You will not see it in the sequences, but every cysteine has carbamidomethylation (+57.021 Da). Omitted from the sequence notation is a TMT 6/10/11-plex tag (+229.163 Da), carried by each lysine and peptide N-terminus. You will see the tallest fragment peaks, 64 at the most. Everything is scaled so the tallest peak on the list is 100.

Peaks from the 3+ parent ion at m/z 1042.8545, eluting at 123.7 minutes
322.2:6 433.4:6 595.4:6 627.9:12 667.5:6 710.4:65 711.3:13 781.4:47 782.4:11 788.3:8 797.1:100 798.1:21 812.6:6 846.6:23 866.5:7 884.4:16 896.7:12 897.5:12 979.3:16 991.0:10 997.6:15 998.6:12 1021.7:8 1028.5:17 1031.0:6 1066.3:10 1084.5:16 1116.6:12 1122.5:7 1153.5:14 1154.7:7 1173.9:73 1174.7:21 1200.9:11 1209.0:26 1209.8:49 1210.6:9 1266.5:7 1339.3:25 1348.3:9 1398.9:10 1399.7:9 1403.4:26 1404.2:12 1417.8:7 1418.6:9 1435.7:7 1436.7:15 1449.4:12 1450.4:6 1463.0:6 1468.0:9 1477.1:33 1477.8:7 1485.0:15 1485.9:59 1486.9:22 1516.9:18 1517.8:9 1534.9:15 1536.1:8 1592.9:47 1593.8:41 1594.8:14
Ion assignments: 322.2 (y2) | 433.4 (y3-H2O) | 595.4 (b3) | 667.5 (y5) | 710.4 (b4) | 711.3 (b4 iso1) | 781.4 (y6) | 782.4 (y6 iso1) | 797.1 (y11++) | 846.6 (y12++) | 866.5 (b6-H2O) | 884.4 (b6) | 897.5 (y13++) | 997.6 (b7) | 998.6 (b7 iso1) | 1084.5 (b8) | 1122.5 (y17++) | 1153.5 (b9-H2O) | 1154.7 (b9-H2O iso1) | 1173.9 (b17++) | 1209.0 (y19++) | 1266.5 (y20++) | 1348.3 (y21++) | 1398.9 (y22++) | 1403.4 (b21++) | 1417.8 (b11-H2O) | 1435.7 (b11) | 1477.1 (b22++) | 1477.8 (y10-H2O) | 1592.9 (y11) | 1593.8 (y11 iso1)
ID: TTYDSSLSSYTVPLEKDNSEEFR (firm)
Chemical formula: C131[13C]8H214N30[15N]2O49
Theoretical neutral mass: 3125.5446 Da
Precursor error: -1.0 ppm
Intensity explained: 58%
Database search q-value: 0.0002
Precursor neutral mass: 3125.542 Da

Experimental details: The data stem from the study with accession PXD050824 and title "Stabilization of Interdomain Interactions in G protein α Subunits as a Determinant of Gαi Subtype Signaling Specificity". Biological source: Homo sapiens. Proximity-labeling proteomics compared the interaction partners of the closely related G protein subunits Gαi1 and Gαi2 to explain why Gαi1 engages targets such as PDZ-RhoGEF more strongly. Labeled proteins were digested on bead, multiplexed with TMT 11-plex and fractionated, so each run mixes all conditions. Proteins were subjected to digestion with trypsin. Run on Orbitrap Fusion, fragmented with CID. MS2 resolution: low (0.5 m/z tolerance).